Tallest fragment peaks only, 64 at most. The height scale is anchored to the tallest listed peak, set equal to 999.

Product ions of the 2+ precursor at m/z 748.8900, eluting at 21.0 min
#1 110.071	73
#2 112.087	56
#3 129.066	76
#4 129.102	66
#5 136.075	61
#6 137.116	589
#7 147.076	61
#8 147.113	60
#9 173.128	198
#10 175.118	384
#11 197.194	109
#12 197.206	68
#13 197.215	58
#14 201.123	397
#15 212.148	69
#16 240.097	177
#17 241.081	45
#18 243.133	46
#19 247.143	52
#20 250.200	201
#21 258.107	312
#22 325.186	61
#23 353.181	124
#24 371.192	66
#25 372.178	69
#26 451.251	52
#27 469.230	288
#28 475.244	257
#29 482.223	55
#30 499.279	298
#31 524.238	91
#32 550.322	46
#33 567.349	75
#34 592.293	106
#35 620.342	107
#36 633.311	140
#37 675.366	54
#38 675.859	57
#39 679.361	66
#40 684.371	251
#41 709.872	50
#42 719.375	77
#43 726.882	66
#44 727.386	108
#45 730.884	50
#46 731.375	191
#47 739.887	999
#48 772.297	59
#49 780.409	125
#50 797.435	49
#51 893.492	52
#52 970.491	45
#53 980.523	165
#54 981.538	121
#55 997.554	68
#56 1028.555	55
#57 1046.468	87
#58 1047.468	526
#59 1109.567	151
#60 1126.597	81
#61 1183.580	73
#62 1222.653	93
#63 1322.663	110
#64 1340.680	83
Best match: EQIESLTEVHRR (confident)
Monoisotopic mass: 1495.7743 Da
Precursor mass error: -5.9 ppm
Explained intensity: 54%
Precursor neutral mass: 1495.765 Da
Residues whose order the peaks leave open: S5-L6, T7-E8, V9-R11
Marked peaks: 739.887 prec-H2O++; 201.123 int(SL); 175.118 y1+; 258.107 b2+; 499.279 y8++; 684.371 y11++; 173.128 int(SL-CO); 240.097 b2-H2O+; 980.523 y8-NH3+; 1109.567 y9-NH3+; 780.409 y6-NH3+; 353.181 b3-H2O+; 1322.663 b11+; 620.342 y10++; 1222.653 y10-NH3+; 1126.597 y9+; 567.349 y4+; 110.071 imm. H; 997.554 y8+; 371.192 b3+; 679.361 y5-NH3+; 675.859 y11-NH3++; 112.087 imm. R-NH3; 482.223 b4-H2O+; 675.366 y11-H2O++; 893.492 y7-NH3+; 451.251 y3-NH3+; 797.435 y6+; 550.322 y4-NH3+; 243.133 int(IE); 241.081 b2-NH3+

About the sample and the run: Source organism: Homo sapiens. Experimental condition: strain: HEK293; material: cells; extract: total proteome; method: SILAC labelling; fraction: 01. Proteolysis was carried out with trypsin. Fragmentation technique: HCD.